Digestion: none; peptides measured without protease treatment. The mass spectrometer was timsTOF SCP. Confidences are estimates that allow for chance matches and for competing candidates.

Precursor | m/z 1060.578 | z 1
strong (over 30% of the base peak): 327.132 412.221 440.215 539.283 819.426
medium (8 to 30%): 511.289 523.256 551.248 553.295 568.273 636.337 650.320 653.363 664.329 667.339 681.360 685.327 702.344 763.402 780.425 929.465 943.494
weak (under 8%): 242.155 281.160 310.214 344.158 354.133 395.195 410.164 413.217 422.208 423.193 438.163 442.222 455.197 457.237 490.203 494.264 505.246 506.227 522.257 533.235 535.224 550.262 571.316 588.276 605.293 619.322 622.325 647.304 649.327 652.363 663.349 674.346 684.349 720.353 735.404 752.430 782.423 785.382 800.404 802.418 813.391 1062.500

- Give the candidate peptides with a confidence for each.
  IQPDNIVYV [0.99]

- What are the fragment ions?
  y7 (819.426), b2 (242.155), b5 (568.273), b6 (681.360), b7 (780.425), b8 (943.494), y7-NH3 (802.418), y8-H2O (929.465), b5-H2O (550.262), b5-NH3 (551.248), b6-H2O (663.349), b6-NH3 (664.329), b7-NH3 (763.402), a6 (653.363), a7 (752.430), int PDN (327.132), int PDNI (440.215), int QPDN (455.197), int PDNIV (539.283), int PDNIVY (702.344)

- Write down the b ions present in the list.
  b2, b5, b6, b7 and b8.

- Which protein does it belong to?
  Signal recognition particle subunit SRP54 (SRP54, P61011), residues 212 to 220.

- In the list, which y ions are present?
  y7.

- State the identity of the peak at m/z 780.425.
  mz=780.425; ion=b7; description=the first 7 residues (IQPDNIV), charge 1+